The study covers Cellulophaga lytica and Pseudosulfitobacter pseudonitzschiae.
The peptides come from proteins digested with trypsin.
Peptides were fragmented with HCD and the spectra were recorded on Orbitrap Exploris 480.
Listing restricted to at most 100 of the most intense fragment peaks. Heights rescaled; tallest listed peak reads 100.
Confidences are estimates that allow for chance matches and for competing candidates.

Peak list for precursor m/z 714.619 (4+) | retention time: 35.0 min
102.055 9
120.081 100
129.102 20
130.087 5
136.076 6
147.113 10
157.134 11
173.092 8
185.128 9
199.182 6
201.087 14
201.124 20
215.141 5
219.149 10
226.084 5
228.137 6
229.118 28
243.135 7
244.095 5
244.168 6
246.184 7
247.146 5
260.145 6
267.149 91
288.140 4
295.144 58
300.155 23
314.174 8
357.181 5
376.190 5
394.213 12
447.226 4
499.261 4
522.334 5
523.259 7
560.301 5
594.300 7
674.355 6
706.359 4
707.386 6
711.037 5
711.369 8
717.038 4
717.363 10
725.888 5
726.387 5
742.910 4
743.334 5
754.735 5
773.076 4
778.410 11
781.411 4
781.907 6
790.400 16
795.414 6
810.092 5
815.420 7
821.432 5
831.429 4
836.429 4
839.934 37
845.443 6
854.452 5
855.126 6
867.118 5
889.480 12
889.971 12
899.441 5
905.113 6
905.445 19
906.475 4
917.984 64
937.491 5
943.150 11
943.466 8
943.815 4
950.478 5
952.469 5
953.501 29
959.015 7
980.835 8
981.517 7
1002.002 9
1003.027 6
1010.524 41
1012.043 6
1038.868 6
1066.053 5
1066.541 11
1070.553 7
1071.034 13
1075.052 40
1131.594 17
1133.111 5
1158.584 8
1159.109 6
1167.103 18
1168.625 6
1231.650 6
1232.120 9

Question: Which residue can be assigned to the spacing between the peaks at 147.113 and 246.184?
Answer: Gap: 99.071 | Match: valine (V) | Residue mass: 99.068

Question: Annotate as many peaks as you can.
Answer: 102.055 (imm E); 120.081 (imm F); 129.102 (y1-H2O); 130.087 (y1-NH3); 136.076 (imm Y); 147.113 (y1); 157.134 (internal AL-CO); 173.092 (internal EA-CO); 185.128 (internal AL); 201.087 (internal EA); 201.124 (internal VE-CO); 215.141 (internal LE-CO); 219.149 (internal FV-CO); 226.084 (internal EN-H2O); 228.137 (internal AGV); 229.118 (internal VE); 243.135 (internal LE); 244.095 (internal EN); 246.184 (y2); 247.146 (internal FV); 267.149 (a2); 295.144 (b2); 314.174 (internal EAL); 357.181 (internal LEN); 376.190 (internal FVE); 394.213 (b3); 447.226 (internal FVEA); 522.334 (y4); 523.259 (b4); 560.301 (y13+++); 594.300 (b5); 707.386 (b6); 717.038 (y18+++); 717.363 (y11-NH3++); 725.888 (y11++); 726.387 (y11++ isotope); 754.735 (y19+++); 778.410 (y20+++); 781.411 (y12-H2O++); 781.907 (y12-NH3++); 790.400 (y12++); 821.432 (y21+++); 831.429 (y13-NH3++); 836.429 (b7); 839.934 (y13++); 854.452 (y22+++); 889.480 (y14++); 917.984 (y15++); 950.478 (b8); 953.501 (y16++); 1002.002 (y17-NH3++); 1010.524 (y17++); 1066.053 (y18-H2O++); 1066.541 (y18-NH3++); 1075.052 (y18++); 1131.594 (y19++); 1158.584 (y20-NH3++); 1167.103 (y20++); 1231.650 (y21++)

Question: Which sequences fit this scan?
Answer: FFVEALENAGVVEQEKEREEYIVK
How sure: 99%
Alternatives: none found